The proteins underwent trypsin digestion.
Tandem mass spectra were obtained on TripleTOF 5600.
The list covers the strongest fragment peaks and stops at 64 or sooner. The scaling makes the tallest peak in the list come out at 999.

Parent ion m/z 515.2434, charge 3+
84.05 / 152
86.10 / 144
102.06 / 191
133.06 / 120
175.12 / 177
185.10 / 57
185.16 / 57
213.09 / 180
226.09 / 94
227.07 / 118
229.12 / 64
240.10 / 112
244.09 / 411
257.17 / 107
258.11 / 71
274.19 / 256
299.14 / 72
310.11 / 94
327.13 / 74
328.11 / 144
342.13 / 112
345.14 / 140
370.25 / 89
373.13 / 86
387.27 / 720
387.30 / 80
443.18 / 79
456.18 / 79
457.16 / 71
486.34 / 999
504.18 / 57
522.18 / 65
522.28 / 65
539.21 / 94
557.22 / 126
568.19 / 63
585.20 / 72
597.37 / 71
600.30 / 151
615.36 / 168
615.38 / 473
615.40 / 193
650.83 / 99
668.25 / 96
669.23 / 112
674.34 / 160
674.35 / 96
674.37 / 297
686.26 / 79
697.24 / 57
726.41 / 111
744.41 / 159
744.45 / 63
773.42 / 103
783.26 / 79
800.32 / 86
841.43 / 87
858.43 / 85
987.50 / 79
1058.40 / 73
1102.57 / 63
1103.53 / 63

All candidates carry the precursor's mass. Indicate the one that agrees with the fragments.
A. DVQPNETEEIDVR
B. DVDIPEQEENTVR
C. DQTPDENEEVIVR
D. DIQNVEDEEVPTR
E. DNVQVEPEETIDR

Option C, DQTPDENEEVIVR. In terms of matched b and y ions, the counts are 2 for A, 2 for B, 15 for C, 2 for D and 1 for E.

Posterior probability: 99%
Peak annotations: y4 at 486.34; y3 at 387.27; y5 at 615.38; b2 at 244.09; y2 at 274.19; int. PD at 213.09; y1 at 175.12; y6 at 744.41; y10^2+ at 600.30; b3-17 at 328.11; immonium L/I at 86.10; b3 at 345.14; b5 at 557.22; b6-17 at 669.23; int. PDE at 342.13; y6-18 at 726.41; y11^2+ at 650.83; b6-18 at 668.25; b5-18 at 539.21; y3-17 at 370.25; y7-17 at 841.43; b7 at 800.32; b6 at 686.26; b7-17 at 783.26; int. TPDE at 443.18; y8 at 987.50; b3-18 at 327.13; b9 at 1058.40; y5-18 at 597.37